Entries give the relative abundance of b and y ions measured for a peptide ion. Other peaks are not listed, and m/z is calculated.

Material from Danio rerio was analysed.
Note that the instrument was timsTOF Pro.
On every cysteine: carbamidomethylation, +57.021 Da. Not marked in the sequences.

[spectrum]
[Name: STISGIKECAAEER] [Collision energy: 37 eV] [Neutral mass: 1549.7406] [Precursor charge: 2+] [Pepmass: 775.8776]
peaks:
    302.171 ... 28 [b3]
    304.162 ... 100 [y2]
    389.203 ... 10 [b4]
    433.204 ... 67 [y3]
    446.225 ... 61 [b5]
    504.241 ... 52 [y4]
    559.309 ... 27 [b6]
    575.278 ... 29 [y5]
    687.404 ... 56 [b7]
    735.309 ... 56 [y6]
    816.446 ... 51 [b8]
    864.352 ... 67 [y7]
    976.477 ... 10 [b9]
    992.447 ... 53 [y8]
    1105.531 ... 25 [y9]
    1118.551 ... 51 [b11]
    1162.552 ... 61 [y10]
    1249.584 ... 36 [y11]

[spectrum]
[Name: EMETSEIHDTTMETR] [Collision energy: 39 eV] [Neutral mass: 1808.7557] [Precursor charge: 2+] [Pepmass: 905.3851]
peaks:
    261.090 ... 78 [b2]
    276.167 ... 46 [y2]
    390.133 ... 63 [b3]
    405.209 ... 54 [y3]
    491.181 ... 40 [b4]
    536.250 ... 63 [y4]
    578.213 ... 100 [b5]
    637.297 ... 43 [y5]
    707.255 ... 31 [b6]
    738.345 ... 67 [y6]
    820.339 ... 60 [b7]
    853.372 ... 78 [y7]
    957.398 ... 45 [b8]
    990.431 ... 46 [y8]
    1072.425 ... 60 [b9]
    1103.515 ... 46 [y9]
    1405.561 ... 13 [b12]

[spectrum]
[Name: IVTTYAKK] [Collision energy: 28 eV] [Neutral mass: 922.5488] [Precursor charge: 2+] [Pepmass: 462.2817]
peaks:
    275.208 ... 22 [y2]
    346.245 ... 23 [y3]
    509.308 ... 35 [y4]
    610.356 ... 59 [y5]
    649.356 ... 12 [b6]
    711.404 ... 100 [y6]
    810.472 ... 65 [y7]

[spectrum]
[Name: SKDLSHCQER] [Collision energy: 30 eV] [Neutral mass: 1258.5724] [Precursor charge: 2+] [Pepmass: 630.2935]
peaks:
    216.134 ... 100 [b2]
    304.162 ... 62 [y2]
    432.220 ... 51 [y3]
    444.245 ... 39 [b4]
    531.277 ... 10 [b5]
    592.251 ... 79 [y4]
    668.336 ... 48 [b6]
    729.310 ... 70 [y5]
    816.342 ... 8 [y6]
    828.367 ... 9 [b7]
    929.426 ... 35 [y7]
    1044.453 ... 19 [y8]